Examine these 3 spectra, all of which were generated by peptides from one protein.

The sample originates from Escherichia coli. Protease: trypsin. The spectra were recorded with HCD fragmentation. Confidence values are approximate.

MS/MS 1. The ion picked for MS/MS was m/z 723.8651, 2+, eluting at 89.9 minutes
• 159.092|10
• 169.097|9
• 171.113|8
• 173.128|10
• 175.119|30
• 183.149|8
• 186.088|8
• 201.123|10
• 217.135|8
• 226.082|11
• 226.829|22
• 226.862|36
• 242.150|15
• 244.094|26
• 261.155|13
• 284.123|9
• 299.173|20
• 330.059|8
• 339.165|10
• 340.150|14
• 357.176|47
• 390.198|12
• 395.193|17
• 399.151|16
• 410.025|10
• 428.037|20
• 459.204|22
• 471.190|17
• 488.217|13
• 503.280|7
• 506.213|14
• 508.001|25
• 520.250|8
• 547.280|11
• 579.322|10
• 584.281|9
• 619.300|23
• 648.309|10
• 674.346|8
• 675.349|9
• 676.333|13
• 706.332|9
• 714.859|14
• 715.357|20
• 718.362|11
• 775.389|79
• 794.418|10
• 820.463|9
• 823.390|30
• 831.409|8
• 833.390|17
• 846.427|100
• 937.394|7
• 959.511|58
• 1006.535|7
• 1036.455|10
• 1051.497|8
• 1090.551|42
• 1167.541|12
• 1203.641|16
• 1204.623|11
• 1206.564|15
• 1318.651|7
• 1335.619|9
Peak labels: y1 175.119, b2-18 226.082, internal LAG 242.150, b2 244.094, b3-18 339.165, b3-17 340.150, b3 357.176, b4-17 471.190, b4 488.217, y4 506.213, b5-17 584.281, y5 619.300, p-18^2 714.859, p-17^2 715.357, y6 718.362, y7 775.389, y8 846.427, y9 959.511, y10 1090.551, y11 1203.641, y12 1318.651
Rank 1: QDLMLAGVIC(cam)GNR (99%)

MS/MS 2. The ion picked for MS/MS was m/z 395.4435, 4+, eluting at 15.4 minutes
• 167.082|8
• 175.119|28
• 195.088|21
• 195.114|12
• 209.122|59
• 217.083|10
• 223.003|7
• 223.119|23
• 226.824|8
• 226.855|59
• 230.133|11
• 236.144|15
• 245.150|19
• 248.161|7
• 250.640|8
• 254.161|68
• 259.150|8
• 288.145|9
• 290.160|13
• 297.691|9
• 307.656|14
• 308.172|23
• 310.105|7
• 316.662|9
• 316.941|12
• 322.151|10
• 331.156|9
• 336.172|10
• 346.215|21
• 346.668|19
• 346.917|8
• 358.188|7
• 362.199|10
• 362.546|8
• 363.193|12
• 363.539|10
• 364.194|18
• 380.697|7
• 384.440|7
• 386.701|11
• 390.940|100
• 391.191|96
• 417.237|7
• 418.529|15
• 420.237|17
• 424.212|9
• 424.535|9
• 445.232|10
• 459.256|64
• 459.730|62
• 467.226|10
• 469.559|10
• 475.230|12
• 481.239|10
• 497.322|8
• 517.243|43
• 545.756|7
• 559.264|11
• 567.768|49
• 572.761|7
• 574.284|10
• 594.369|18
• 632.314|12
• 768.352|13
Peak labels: y1 175.119, b2 195.088, internal TD 217.083, b4^2 223.119, b3-18 290.160, b3 308.172, b6-18^2 322.151, b6^2 331.156, y5^2 380.697, p-18^4 390.940, p-17^4 391.191, a4 417.237, y6^2 424.212, y10^3 424.535, b4 445.232, y7^2 459.730, y3 467.226, y12^3 481.239, y8^2 517.243, y9^2 567.768
Rank 1: HGLHTDASHRYER (99%)

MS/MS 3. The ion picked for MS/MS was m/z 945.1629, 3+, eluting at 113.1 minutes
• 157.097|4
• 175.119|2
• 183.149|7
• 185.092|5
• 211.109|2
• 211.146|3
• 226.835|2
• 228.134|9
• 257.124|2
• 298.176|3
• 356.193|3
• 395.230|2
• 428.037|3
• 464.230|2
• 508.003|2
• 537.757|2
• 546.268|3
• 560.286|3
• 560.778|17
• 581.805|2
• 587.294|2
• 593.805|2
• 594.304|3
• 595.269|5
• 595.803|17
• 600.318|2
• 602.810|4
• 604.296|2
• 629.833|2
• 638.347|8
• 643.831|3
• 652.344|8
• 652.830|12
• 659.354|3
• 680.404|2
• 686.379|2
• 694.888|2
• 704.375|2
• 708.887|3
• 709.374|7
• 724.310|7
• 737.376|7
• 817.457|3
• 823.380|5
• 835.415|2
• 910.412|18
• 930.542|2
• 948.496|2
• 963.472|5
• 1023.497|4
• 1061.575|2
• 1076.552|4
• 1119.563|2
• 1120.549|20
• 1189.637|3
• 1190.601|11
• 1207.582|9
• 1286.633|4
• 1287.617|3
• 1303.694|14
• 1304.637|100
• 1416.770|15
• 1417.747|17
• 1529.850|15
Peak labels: internal GV 157.097, y1 175.119, internal LP-28 183.149, internal PS 185.092, b2-17 211.109, internal LP 211.146, b2 228.134, internal QQ 257.124, internal LPS 298.176, b3 356.193, internal LPSP 395.230, y4 464.230, b10^2 560.286, y10^2 560.778, b11-17^2 587.294, y5 595.269, b11^2 595.803, b5 600.318, y11^2 604.296, b12-17^2 643.831, b12^2 652.344, b13^2 708.887, y6 724.310, b6 737.376, y7 823.380, y8 910.412, y9 1023.497, b10 1119.563, y10 1120.549, b11 1190.601, y11 1207.582, y12-17 1287.617, b12 1303.694, y12 1304.637, b13 1416.770, b14 1529.850
Rank 1: VQQMIHPGVEALLLPSPISVEMSAMR (99%)

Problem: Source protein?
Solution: Phenylalanine--tRNA ligase beta subunit (pheT, Q8XE32).

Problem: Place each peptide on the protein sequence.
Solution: HGLHTDASHRYER (350-362), VQQMIHPGVEALLLPSPISVEMSAMR (520-545), QDLMLAGVICGNR (588-600).

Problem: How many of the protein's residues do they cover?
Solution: That is 52 of 795 residues, so 7%.